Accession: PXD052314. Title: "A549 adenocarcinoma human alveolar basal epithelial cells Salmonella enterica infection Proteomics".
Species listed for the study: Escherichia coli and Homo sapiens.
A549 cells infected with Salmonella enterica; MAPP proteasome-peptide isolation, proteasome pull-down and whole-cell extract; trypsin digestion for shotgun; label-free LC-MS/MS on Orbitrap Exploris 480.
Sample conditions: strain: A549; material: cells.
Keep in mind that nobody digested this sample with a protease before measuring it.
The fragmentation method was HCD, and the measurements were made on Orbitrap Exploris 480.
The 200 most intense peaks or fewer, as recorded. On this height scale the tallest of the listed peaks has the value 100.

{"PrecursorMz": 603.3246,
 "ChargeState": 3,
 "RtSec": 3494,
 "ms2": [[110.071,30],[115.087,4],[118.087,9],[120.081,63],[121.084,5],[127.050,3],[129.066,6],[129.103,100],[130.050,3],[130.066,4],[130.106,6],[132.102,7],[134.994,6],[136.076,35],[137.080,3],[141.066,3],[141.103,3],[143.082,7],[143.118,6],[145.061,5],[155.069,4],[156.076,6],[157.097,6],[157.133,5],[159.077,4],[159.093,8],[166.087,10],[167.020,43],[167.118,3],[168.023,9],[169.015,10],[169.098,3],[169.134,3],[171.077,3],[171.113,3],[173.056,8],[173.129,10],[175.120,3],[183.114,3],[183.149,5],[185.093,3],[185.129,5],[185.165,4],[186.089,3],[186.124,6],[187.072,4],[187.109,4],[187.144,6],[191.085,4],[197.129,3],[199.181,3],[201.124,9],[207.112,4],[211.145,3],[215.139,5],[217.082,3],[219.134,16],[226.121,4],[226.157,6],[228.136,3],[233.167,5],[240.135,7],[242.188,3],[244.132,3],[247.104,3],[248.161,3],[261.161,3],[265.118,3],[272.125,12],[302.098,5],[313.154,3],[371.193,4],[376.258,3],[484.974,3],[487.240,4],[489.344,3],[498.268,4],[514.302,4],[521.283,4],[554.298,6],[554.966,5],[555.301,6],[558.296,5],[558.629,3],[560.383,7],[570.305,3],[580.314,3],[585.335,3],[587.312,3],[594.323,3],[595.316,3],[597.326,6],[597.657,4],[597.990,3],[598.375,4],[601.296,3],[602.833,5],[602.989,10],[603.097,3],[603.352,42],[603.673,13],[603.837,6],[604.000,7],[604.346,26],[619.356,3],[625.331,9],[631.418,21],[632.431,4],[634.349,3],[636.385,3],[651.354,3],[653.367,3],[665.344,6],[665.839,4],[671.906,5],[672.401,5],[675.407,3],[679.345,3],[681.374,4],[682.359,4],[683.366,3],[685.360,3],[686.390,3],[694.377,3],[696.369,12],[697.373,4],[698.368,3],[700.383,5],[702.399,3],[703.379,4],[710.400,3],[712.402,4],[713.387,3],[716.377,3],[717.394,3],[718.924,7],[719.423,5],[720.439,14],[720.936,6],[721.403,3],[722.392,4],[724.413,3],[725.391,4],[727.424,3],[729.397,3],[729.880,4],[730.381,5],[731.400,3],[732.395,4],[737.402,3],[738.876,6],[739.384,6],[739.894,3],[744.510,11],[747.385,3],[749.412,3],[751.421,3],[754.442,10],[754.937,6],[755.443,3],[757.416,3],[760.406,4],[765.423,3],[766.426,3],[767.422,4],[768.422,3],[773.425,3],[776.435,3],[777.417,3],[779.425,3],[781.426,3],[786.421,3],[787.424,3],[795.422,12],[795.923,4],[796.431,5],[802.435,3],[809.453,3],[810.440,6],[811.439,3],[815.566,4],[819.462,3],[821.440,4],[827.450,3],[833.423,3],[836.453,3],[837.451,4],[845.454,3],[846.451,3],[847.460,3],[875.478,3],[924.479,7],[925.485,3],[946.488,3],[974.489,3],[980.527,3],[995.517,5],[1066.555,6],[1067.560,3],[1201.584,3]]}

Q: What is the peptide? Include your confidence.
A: AGEKKWGTDEVKFLTV
How sure: almost certain, 99%
Also possible: none

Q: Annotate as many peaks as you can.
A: y1 at 118.087; y2 at 219.134; b2 at 129.066; b5 at 514.302; b6 at 700.383; b9(2+) at 487.240; b11 at 1201.584; b11(2+) at 601.296; b12(2+) at 665.344; b13(2+) at 738.876; b14(2+) at 795.422; y2-H2O at 201.124; y12-NH3(2+) at 703.379; y13-NH3(2+) at 767.422; b4-NH3(2+) at 185.093; b7-H2O at 739.384; b13-H2O(2+) at 729.880; b14-H2O(2+) at 786.421; prec-H2O(3+) at 597.326; Imm-F at 120.081; Imm-W at 159.093; Imm-F iso1 at 121.084; prec-H2O(3+) iso1 at 597.657; prec-H2O(3+) iso2 at 597.990; b13-H2O(2+) iso1 at 730.381; b14(2+) iso1 at 795.923; b14(2+) iso2 at 796.431

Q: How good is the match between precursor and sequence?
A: Expected m/z 603.3245; deviation +0.2 ppm.

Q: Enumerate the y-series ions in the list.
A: y1 and y2.